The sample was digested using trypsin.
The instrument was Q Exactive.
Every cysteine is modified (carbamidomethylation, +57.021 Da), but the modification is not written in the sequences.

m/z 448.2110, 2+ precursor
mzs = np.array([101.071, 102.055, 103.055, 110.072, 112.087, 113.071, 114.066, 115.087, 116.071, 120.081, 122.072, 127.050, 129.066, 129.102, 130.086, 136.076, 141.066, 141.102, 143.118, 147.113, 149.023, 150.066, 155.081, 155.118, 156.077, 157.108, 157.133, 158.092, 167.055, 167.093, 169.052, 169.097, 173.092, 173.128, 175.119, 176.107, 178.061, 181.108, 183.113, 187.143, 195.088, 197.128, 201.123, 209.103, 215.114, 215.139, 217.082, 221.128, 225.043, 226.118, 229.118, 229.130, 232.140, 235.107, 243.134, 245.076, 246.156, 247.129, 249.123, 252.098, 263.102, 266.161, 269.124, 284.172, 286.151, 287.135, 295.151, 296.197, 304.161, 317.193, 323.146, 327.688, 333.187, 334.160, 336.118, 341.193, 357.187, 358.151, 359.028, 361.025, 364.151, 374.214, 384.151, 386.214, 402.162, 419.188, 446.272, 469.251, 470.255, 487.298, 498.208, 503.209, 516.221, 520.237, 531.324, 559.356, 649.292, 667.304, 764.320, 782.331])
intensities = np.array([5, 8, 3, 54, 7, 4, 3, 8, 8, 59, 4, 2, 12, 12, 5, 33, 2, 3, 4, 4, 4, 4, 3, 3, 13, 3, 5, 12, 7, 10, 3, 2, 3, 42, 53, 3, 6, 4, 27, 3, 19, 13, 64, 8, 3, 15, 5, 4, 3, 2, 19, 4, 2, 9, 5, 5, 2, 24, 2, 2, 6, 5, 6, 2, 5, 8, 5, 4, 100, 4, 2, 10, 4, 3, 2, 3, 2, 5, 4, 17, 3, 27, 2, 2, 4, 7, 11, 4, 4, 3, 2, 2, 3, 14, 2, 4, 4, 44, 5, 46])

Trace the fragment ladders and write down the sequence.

The 2+ precursor ion, m/z 448.2110, has neutral mass 894.407 Da.

y series, reading in from the C-terminus, initial value water plus a proton (19.018):
y1 175.119: +156.101 = R
y2 304.161: +129.042 = E
y3 419.188: +115.027 = D
y4 520.237: +101.049 = T
y5 667.304: +147.067 = F
y6 782.331: +115.027 = D
Intact peptide (MH+) less the final y ion: 113.08 = L/I

Match: IDFTDER, calculated mass 894.408 Da. The masses do not tell L from I, so that choice is not read from the ladders.

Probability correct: 99%
Explained peaks: y2 (304.161), a2 (201.123), F immonium (120.081), y1 (175.119), y6 (782.331), y5 (667.304), b2 (229.118), y4 (520.237), y1-NH3 (158.092), internal-DF-CO (235.107), E immonium (102.055), y2-NH3 (287.135), y3 (419.188), R-NH3 immonium (112.087), internal-DF (263.102), internal-DE (245.076), y6-H2O (764.320), y2-H2O (286.151), internal-TD (217.082), y3-NH3 (402.162), internal-FT-CO (221.128), y5-H2O (649.292), internal-DFT (364.151), y1-H2O (157.108), internal-FT (249.123), y4-NH3 (503.209)